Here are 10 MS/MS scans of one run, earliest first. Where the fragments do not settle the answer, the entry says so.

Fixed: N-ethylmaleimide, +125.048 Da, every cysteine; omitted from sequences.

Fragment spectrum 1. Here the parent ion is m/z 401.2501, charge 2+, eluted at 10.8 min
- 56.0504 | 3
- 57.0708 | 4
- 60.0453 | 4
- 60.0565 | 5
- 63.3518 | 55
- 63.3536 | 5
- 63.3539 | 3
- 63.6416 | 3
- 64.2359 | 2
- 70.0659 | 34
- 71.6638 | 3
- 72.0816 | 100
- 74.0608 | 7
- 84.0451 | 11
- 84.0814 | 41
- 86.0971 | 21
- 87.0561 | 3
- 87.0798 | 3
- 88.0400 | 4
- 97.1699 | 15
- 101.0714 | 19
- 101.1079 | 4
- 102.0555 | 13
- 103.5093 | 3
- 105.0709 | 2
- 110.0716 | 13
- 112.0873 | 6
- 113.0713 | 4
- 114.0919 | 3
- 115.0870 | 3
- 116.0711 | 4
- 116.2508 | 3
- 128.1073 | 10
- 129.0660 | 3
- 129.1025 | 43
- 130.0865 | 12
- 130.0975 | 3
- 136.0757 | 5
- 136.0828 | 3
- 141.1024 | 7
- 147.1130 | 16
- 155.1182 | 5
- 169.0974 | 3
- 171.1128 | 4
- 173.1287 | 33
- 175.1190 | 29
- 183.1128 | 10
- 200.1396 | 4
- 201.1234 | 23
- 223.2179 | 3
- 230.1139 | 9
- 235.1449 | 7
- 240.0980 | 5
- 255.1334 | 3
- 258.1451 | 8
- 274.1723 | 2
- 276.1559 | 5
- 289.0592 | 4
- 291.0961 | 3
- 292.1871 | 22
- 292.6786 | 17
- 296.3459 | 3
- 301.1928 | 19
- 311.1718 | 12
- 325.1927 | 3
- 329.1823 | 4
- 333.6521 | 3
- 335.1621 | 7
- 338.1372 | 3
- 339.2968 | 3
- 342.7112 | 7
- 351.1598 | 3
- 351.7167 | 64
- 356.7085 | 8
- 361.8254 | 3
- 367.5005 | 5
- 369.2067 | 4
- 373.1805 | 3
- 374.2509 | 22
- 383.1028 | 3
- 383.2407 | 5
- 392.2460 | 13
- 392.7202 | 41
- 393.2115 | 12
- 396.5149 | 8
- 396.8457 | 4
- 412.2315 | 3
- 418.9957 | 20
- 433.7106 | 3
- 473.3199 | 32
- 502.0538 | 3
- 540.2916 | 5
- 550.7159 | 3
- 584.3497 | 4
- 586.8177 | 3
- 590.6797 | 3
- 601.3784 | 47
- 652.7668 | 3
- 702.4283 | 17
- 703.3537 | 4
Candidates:
#1 VTQVAKR (favoured)
What each peak is:
72.0816: immonium V
74.0608: immonium T
84.0451: immonium Q-NH3
84.0814: immonium K-NH3
101.0714: immonium Q
101.1079: immonium K
112.0873: immonium R-NH3
171.1128: int(VA)
173.1287: a2
175.1190: y1
183.1128: b2-H2O
200.1396: int(AK)
201.1234: b2
230.1139: int(TQ)
292.6786: y5-NH3++
301.1928: y5++
311.1718: b3-H2O
329.1823: b3
342.7112: y6-H2O++
351.7167: y6++
374.2509: y3
392.2460: precursor-H2O++
473.3199: y4
584.3497: y5-NH3
601.3784: y5
702.4283: y6

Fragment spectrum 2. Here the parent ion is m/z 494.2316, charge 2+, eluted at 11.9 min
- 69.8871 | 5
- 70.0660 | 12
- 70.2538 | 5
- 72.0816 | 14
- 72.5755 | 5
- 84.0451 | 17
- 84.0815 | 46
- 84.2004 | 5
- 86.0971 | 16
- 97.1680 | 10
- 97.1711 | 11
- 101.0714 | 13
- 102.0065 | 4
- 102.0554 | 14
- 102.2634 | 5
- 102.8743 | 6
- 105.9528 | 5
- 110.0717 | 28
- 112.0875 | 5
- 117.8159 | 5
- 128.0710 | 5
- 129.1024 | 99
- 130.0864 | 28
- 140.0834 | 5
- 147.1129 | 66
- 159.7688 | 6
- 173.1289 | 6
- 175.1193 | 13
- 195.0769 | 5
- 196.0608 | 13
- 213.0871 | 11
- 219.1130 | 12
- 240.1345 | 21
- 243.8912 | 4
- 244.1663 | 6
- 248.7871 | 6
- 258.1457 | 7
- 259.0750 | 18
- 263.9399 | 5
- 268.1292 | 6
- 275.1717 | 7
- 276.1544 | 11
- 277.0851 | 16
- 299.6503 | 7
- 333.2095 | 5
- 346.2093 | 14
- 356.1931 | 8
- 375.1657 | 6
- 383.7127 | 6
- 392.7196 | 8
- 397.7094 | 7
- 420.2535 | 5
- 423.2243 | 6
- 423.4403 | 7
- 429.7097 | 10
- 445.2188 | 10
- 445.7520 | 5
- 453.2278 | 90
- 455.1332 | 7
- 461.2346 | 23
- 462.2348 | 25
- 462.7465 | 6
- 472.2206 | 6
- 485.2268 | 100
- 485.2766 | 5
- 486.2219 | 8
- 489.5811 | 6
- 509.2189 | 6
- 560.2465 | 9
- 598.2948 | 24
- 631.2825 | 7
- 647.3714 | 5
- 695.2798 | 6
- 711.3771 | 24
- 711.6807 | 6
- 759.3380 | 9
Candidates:
#1 ENLQQCK (uncertain)
What each peak is:
84.0451: immonium E-H2O
84.0815: immonium K-NH3
86.0971: immonium L/I
101.0714: immonium Q
102.0554: a1
129.1024: y1-H2O
130.0864: y1-NH3
147.1129: y1
356.1931: int(NLQ)
375.1657: y2
429.7097: y6++
485.2268: b4
631.2825: y4

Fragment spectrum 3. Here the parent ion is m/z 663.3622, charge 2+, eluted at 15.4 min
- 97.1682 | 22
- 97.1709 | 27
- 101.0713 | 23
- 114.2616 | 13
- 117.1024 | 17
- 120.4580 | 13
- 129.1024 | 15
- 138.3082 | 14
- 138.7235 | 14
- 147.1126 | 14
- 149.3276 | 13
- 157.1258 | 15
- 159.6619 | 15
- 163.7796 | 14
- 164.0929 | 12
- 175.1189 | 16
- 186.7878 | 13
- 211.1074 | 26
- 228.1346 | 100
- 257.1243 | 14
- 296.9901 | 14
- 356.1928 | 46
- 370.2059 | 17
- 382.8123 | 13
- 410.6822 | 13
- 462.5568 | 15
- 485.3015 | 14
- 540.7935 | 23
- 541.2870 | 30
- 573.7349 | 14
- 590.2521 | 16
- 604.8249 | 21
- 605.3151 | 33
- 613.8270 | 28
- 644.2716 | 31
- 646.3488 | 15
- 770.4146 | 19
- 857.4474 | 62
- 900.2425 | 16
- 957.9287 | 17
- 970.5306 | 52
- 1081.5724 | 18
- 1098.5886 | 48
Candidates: no reliable match

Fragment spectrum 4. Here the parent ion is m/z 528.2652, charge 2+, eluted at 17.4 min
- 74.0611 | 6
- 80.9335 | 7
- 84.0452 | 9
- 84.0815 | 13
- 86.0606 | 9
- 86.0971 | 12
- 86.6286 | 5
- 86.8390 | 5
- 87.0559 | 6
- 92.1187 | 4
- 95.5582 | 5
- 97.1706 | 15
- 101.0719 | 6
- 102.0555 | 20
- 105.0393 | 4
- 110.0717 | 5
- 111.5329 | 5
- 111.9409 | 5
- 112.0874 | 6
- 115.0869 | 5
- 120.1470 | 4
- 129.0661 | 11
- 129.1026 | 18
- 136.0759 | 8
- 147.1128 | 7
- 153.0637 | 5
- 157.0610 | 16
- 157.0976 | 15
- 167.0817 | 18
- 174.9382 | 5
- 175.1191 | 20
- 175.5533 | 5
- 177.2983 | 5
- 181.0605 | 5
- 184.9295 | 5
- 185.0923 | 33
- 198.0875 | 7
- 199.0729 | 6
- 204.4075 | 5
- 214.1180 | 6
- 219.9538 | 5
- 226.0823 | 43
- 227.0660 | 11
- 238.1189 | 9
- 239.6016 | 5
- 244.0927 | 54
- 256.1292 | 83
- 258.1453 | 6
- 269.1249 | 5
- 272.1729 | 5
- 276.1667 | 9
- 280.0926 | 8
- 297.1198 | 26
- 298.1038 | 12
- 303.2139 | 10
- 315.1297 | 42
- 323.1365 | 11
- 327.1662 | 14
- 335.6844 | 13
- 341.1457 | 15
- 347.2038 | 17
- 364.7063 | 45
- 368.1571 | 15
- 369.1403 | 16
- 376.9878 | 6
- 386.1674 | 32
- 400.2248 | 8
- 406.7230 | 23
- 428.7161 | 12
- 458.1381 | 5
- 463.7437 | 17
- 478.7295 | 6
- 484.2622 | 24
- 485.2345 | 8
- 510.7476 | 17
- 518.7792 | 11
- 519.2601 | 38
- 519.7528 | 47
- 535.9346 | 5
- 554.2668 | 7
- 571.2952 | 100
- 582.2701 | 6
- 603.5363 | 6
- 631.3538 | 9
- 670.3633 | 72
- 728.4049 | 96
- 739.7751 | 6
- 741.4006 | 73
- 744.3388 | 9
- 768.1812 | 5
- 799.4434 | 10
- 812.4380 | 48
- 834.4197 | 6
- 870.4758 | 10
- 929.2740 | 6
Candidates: no reliable match

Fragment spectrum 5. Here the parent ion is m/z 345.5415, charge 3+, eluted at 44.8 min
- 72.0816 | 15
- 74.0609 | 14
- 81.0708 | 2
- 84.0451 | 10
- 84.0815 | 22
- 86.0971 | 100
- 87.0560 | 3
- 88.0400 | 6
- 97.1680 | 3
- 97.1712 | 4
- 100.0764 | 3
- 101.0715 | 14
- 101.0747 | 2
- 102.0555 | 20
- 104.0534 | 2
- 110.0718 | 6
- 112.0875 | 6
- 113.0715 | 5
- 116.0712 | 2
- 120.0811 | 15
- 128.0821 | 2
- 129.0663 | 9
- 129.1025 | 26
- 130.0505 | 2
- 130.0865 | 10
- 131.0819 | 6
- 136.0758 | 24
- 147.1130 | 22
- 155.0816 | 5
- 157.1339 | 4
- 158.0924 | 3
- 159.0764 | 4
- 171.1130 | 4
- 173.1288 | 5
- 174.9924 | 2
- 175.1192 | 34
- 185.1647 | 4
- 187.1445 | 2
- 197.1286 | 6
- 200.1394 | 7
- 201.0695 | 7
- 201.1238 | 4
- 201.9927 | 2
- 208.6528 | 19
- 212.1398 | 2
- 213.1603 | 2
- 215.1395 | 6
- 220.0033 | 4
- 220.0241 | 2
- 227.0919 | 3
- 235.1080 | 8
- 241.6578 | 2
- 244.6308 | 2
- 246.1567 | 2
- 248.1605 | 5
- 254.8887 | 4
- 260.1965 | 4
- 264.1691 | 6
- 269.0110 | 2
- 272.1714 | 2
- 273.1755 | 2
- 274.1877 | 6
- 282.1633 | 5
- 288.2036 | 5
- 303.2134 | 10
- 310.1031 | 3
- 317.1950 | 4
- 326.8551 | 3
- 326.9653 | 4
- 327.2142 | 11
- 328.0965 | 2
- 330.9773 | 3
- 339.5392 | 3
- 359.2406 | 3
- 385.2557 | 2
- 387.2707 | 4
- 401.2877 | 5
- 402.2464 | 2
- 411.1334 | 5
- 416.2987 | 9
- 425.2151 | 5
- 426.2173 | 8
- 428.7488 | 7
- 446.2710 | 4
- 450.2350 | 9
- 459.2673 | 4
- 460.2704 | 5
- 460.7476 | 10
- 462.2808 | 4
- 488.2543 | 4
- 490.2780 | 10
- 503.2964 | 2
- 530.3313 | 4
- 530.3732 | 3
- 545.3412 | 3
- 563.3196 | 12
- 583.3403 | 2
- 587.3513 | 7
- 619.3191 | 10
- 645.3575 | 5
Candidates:
#1 RIGYELKR (uncertain)
What each peak is:
84.0451: immonium E-H2O
84.0815: immonium K-NH3
86.0971: immonium L/I
102.0555: immonium E
112.0875: immonium R-NH3
136.0758: immonium Y
158.0924: y1-NH3
175.1192: y1
200.1394: y3-NH3++
208.6528: y3++
264.1691: y4-H2O++
273.1755: y4++
303.2134: y2
327.2142: b3
339.5392: precursor-H2O+++
416.2987: y3
462.2808: a4
490.2780: b4
545.3412: y4
619.3191: b5

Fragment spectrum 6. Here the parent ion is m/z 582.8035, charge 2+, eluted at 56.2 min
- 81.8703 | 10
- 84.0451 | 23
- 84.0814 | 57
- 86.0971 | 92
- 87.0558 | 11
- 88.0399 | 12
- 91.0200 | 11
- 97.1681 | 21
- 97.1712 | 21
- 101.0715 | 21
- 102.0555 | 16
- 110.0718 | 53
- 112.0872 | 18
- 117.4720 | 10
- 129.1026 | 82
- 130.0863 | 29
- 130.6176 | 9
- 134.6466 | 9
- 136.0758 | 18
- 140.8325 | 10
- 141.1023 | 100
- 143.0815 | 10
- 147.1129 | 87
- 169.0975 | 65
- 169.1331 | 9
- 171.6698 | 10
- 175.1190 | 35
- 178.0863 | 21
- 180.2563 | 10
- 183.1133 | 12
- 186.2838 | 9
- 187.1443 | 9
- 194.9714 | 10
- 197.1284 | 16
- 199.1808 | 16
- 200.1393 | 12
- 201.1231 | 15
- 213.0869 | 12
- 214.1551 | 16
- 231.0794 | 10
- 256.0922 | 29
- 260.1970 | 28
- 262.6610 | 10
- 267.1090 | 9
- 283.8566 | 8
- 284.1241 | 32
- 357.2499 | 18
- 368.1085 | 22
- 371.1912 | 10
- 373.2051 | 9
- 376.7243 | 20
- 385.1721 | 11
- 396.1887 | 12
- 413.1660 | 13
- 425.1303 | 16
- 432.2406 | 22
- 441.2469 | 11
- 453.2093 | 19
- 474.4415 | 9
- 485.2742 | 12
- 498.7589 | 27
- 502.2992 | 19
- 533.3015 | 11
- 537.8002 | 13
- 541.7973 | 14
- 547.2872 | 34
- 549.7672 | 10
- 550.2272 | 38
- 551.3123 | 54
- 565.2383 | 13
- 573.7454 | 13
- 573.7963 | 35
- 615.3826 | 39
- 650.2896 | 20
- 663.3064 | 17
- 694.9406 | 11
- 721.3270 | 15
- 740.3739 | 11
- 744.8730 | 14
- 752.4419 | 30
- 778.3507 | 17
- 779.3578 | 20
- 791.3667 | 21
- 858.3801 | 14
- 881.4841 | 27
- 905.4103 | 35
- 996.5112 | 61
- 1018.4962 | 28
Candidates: not identified

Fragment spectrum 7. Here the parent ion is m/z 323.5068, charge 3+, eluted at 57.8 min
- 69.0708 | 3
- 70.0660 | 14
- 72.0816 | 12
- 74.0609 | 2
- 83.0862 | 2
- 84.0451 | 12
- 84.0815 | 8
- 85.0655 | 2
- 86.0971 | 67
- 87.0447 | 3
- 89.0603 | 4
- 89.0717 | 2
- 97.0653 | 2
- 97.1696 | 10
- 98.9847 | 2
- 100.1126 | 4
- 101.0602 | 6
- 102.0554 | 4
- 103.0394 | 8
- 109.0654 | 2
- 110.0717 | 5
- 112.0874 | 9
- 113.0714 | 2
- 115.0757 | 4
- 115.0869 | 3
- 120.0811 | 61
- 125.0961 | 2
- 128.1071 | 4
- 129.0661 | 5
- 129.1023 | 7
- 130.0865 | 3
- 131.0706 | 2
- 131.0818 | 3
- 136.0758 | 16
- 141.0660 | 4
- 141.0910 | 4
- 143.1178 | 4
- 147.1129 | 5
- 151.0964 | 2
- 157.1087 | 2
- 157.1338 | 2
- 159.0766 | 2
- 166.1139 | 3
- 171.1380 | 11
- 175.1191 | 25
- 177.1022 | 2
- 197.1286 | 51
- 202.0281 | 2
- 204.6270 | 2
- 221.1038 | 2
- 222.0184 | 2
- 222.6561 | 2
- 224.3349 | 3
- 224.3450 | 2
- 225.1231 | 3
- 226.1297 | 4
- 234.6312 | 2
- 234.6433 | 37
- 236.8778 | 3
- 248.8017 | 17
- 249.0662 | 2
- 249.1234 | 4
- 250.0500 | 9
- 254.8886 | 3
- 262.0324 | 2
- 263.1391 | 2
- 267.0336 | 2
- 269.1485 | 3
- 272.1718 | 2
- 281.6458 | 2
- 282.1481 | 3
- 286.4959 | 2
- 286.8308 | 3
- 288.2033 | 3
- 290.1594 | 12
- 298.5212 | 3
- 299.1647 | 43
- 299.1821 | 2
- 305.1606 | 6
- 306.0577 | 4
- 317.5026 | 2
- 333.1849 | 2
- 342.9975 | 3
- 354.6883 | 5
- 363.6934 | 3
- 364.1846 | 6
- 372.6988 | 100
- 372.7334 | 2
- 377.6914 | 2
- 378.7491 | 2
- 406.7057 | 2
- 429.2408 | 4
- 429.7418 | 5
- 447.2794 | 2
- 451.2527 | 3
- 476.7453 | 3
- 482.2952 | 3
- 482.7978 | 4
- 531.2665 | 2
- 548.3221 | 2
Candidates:
#1 [-17.0265]-QLFEHRR (probable)
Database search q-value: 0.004
What each peak is:
84.0451: a1
86.0971: immonium L/I
102.0554: immonium E
110.0717: immonium H
112.0874: immonium R-NH3
120.0811: immonium F
157.1087: y1-H2O
166.1139: y2++
175.1191: y1
197.1286: a2
225.1231: b2
226.1297: y3-NH3++
234.6433: y3++
248.8017: y5+++
286.4959: y6+++
290.1594: y4-H2O++
299.1647: y4++
317.5026: precursor-H2O+++
363.6934: y5-H2O++
364.1846: y5-NH3++
372.6988: y5++
429.2408: y6++
451.2527: y3-NH3

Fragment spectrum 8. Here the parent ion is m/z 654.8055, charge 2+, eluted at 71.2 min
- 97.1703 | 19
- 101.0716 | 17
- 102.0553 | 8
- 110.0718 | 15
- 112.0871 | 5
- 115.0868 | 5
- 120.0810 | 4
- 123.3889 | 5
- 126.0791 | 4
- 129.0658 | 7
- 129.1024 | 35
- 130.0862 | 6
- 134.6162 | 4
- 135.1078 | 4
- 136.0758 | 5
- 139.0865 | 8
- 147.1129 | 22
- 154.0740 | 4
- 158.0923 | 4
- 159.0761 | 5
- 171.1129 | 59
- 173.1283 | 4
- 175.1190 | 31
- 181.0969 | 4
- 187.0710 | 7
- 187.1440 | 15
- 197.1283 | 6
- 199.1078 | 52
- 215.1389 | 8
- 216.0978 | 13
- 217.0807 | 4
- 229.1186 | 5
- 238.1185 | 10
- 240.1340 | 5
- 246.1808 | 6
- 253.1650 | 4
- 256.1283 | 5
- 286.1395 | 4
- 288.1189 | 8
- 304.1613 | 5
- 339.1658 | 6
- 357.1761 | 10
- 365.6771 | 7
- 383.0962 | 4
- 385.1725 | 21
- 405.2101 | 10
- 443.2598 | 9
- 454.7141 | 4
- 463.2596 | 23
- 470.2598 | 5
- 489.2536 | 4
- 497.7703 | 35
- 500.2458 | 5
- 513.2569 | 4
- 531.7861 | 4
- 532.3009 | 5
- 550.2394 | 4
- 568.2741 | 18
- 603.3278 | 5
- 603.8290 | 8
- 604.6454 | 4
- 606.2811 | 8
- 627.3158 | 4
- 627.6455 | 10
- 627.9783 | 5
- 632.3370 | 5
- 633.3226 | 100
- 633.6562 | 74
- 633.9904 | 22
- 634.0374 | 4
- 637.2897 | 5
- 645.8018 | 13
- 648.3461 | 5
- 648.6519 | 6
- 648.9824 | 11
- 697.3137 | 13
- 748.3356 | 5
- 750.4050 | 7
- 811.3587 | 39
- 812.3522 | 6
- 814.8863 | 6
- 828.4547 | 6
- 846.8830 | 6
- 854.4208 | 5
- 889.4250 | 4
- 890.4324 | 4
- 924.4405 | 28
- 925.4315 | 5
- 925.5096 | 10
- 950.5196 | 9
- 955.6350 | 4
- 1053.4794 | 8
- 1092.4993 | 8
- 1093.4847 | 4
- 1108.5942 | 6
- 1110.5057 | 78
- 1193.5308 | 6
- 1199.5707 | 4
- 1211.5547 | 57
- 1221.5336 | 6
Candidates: unidentified

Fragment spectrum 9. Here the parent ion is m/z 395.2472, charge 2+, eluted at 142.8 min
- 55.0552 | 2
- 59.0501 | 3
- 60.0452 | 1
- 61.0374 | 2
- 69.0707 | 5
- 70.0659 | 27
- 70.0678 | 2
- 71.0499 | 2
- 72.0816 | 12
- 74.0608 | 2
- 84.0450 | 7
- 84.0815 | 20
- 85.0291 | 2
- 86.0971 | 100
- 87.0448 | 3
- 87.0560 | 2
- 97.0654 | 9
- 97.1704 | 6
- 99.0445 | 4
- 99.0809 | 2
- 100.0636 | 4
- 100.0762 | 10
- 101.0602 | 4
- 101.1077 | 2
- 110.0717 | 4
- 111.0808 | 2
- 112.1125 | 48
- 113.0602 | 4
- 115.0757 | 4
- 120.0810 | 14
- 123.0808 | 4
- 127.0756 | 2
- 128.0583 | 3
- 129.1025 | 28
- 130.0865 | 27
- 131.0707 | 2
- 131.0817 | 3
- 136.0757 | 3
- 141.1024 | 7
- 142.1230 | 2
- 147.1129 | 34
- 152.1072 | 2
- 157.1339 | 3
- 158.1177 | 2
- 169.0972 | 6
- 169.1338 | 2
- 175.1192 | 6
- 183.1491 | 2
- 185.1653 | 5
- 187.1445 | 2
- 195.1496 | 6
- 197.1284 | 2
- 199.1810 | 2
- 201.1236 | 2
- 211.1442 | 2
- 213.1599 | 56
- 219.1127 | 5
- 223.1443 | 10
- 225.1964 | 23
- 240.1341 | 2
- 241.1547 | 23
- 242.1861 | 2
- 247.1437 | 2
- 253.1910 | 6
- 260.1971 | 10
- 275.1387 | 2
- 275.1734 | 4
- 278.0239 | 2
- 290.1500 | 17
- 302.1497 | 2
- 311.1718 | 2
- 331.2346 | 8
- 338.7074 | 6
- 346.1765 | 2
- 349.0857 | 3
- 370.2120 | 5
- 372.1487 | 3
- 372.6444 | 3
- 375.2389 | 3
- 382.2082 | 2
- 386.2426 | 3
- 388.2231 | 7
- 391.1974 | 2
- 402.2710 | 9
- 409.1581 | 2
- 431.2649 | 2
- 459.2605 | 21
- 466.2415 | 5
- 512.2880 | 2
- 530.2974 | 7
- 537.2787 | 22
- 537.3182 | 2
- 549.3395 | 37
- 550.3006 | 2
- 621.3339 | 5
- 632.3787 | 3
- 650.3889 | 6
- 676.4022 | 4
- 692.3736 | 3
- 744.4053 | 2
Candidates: no reliable match

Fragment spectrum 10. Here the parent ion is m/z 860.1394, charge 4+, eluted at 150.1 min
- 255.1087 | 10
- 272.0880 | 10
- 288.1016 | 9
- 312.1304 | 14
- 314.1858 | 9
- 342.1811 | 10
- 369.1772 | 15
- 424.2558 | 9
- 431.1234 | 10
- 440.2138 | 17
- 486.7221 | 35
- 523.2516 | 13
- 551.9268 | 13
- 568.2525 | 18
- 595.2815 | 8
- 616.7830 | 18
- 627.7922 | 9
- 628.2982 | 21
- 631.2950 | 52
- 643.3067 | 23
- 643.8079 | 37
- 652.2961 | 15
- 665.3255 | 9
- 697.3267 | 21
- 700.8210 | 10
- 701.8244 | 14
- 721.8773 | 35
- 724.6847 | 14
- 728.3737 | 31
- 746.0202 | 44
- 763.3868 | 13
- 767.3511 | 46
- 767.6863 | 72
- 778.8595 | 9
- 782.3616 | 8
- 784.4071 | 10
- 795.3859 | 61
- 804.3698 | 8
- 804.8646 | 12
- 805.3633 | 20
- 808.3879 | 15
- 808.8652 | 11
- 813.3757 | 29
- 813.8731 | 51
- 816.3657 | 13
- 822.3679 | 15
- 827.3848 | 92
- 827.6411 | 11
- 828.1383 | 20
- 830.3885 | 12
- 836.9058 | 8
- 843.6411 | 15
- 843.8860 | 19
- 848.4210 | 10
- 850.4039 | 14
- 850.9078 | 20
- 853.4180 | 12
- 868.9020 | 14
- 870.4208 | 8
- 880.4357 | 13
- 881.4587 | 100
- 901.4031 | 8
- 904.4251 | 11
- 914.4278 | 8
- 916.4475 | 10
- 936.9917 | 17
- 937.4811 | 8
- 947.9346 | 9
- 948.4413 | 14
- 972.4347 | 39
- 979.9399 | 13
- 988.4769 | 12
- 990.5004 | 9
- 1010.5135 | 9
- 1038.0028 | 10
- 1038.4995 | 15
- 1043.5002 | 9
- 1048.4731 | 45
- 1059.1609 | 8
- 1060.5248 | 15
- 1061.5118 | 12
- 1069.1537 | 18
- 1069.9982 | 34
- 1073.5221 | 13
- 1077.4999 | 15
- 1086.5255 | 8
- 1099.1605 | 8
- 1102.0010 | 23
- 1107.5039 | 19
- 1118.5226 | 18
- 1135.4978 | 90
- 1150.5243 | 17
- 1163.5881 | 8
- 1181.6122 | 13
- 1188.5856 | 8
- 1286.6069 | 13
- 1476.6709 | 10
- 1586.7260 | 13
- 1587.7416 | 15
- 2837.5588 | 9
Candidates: unidentified

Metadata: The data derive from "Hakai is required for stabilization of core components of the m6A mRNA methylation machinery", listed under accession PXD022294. Taxonomy: Drosophila melanogaster. Conditions of this sample: strain: S2R+; material: cells; genotype: control knockdown (lacZ dsRNA). Protease used: trypsin. The mass spectrometer used was Q Exactive Plus, with HCD as the fragmentation method.